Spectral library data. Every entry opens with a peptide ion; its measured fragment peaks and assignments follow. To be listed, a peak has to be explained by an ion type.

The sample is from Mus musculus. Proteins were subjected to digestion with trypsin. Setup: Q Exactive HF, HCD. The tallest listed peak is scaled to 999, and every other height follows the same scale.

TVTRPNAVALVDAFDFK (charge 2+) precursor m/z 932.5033
120.081	564	immonium F
129.102	577	y1-H2O
130.086	269	y1-NH3
147.113	438	y1
157.133	63	AL-CO internal
173.129	177	a2
185.128	76	AL internal
187.071	60	DA internal
201.123	123	b2
212.103	58	PN internal
215.102	58	VD internal
242.150	59	AVA internal
263.103	81	FD internal
276.170	142	y2-H2O
294.181	999	y2
334.140	153	DAF internal
399.225	63	ALVD internal
409.208	241	y3
455.758	193	b9^2
458.275	118	b4
512.302	135	b10^2
539.247	77	y4-NH3
556.273	122	y4
627.313	259	y5
742.338	102	y6
839.474	140	b8
910.509	284	b9
1023.600	162	b10
1094.673	63	a11
1122.677	94	b11
1237.694	322	b12
1308.711	135	b13
1309.689	89	y12
1427.807	70	a14
1455.794	72	b14
1570.829	326	b15
Estimated confidence: confident, 99%

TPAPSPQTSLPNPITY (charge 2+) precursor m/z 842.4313
136.076	999	immonium Y
171.112	226	a2
182.081	366	y1
199.108	210	b2
242.150	187	a3
270.144	294	b3
283.128	731	y2
294.181	354	PIT-H2O internal
309.155	352	PNP internal
312.192	649	PIT internal
325.187	254	LPN internal
327.166	298	PQT internal
454.228	199	b5
493.268	388	y4
679.343	195	b7
849.406	231	b9-H2O
962.495	498	b10-H2O
980.503	802	b10
1191.602	595	b12
Estimated confidence: confident, 99%

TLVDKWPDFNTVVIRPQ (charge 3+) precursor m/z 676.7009
120.081	229	immonium F
147.076	28	y1
159.092	78	immonium W
173.128	61	TV-CO internal
183.113	27	TV-H2O internal
185.165	46	LV-CO internal
187.144	999	a2
197.129	74	b2-H2O
201.124	60	TV internal
213.086	43	PD internal
213.160	29	LV internal
215.139	351	b2
226.118	67	y2-H2O
244.129	197	y2
262.118	24	FN internal
314.206	42	b3
343.198	79	VDK internal
369.260	45	VIR internal
383.202	30	y3-NH3
400.230	76	y3
430.206	47	DKW internal
513.315	200	y4
529.277	156	VDKW internal
612.383	472	y5
711.452	179	y6
743.414	57	b6
812.501	94	y7
1268.667	41	y11-NH3
1285.693	114	y11
Estimated confidence: confident, 99%